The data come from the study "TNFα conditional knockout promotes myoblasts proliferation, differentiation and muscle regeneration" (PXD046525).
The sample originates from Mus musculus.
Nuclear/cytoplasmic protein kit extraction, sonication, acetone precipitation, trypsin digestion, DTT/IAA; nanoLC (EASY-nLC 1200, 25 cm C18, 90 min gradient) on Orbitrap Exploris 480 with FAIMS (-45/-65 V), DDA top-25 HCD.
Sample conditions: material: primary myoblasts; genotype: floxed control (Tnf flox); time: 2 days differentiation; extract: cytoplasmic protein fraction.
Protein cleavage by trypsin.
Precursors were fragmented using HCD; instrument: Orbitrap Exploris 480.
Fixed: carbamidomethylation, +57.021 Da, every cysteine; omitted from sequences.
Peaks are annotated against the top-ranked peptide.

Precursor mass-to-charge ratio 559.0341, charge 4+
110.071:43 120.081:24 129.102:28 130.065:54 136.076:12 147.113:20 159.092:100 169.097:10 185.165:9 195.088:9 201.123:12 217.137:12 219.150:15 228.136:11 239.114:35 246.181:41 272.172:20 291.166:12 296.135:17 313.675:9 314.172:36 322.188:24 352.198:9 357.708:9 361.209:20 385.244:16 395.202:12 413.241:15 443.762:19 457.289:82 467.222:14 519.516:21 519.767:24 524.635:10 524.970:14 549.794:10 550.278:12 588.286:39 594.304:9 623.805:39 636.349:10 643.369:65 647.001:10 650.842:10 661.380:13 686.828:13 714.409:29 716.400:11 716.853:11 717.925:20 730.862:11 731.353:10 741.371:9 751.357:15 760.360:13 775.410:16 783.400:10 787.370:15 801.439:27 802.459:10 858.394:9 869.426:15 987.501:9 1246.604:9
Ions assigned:
* 110.071 = immonium H
* 159.092 = immonium W
* 272.172 = y2
* 296.135 = b3
* 313.675 = y5-17^2+
* 314.172 = int(LEA)
* 322.188 = y5^2+
* 357.708 = y6^2+
* 395.202 = b4
* 457.289 = y4
* 467.222 = b8^2+
* 519.516 = y17^4+
* 519.767 = y17^4+ iso1
* 588.286 = b10^2+
* 594.304 = y10^2+
* 623.805 = b11^2+
* 636.349 = b6
* 643.369 = y5
* 650.842 = y11^2+
* 714.409 = y6
* 730.862 = y12^2+
* 751.357 = b13-18^2+
* 760.360 = b13^2+
* 787.370 = b14-17^2+
* 801.439 = y7
* 1246.604 = b11
First choice: ASHVIQHCLEAWSAWGKPR, 99%
Modifications: only the fixed ones
Precursor error: +2.8 ppm
Share of listed intensity explained: 54%
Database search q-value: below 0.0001
Stretches of unproven order: A1-S2, I5-Q6, G16-K17, P18-R19